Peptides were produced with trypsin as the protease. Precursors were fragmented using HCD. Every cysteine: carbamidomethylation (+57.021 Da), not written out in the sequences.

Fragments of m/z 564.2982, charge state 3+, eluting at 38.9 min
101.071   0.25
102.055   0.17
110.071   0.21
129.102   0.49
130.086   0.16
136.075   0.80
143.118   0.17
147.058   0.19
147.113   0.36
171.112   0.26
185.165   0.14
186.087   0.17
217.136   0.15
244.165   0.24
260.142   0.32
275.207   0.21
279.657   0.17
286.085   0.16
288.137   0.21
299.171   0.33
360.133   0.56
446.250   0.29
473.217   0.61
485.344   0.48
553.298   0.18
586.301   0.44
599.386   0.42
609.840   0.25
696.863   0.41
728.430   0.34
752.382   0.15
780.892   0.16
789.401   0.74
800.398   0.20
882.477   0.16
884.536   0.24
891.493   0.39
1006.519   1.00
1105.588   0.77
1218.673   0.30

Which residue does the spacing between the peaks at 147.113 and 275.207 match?
The residue matching the gap of 128.094 is lysine (K), residue mass 128.095.

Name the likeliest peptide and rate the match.
[Carbamyl]-LGQMIVDYENPLKK (prob. 99%)

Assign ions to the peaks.
immonium Q: 101.071
immonium E: 102.055
a1: 129.102
y1-NH3: 130.086
immonium Y: 136.075
y1: 147.113
internal-GQ: 186.087
y2: 275.207
y7++: 446.250
b4: 473.217
y4: 485.344
y9++: 553.298
b5: 586.301
y5: 599.386
y10++: 609.840
y6: 728.430
b7: 800.398
y7: 891.493
y8: 1006.519
y9: 1105.588
y10: 1218.673

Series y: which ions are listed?
y1, y2, y4, y5, y6, y7, y8, y9 and y10.

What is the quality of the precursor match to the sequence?
Taking 564.2993 as the calculated m/z, the error equals -1.9 ppm.

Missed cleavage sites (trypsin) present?
1: after K13.

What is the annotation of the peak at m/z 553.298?
For m/z 553.298, the assignment is y9++: the last 9 residues (VDYENPLKK), charge 2+.